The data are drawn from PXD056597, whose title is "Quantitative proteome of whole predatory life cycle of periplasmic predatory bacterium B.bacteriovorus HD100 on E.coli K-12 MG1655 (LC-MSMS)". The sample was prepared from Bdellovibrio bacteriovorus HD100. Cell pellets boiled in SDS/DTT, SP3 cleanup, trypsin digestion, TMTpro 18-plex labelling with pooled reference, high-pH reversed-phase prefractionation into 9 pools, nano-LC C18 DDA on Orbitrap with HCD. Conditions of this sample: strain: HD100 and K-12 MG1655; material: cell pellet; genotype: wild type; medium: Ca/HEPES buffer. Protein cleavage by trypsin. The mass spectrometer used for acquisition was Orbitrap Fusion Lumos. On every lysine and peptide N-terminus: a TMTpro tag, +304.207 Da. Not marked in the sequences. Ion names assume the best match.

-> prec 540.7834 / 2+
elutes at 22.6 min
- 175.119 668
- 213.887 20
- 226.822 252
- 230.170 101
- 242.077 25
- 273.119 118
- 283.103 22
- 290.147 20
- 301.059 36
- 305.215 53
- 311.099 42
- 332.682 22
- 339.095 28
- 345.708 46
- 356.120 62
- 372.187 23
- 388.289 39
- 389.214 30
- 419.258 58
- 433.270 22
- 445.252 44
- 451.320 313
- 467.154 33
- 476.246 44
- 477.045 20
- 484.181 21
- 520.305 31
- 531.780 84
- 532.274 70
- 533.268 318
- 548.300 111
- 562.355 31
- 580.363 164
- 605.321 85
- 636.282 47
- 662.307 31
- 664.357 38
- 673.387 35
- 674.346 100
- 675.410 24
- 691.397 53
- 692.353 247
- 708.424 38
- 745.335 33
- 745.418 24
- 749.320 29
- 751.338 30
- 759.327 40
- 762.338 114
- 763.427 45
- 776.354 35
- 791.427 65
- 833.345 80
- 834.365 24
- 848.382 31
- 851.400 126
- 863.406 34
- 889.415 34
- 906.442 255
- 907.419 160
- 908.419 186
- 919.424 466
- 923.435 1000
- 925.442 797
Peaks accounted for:
175.119  y1
290.147  y2
389.214  y3
476.246  y4
533.268  y5
662.307  y6
419.258  b1
548.300  b2
605.321  b3
692.353  b4
791.427  b5
906.442  b6
273.119  y2-NH3
372.187  y3-NH3
674.346  b4-H2O
889.415  b6-NH3
520.305  a2
664.357  a4
763.427  a5
531.780  precursor-H2O^2+
532.274  precursor-NH3^2+
305.215  whole tag
Likeliest peptide: NEGSVDR
P(correct): 99%
Modified residues: only the fixed ones | Formula: C37[13C]7H74N12[15N]2O17 | Monoisotopic mass: 1079.5532 Da | Mass error: -0.9 ppm | Explained intensity: 35% | Bond coverage: 6 of 6 | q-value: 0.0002 | From protein: Putative transmembrane protein (Bd3260, Q6MIA6) | Protein's organism: Bdellovibrio bacteriovorus | Residues whose order the peaks leave open: none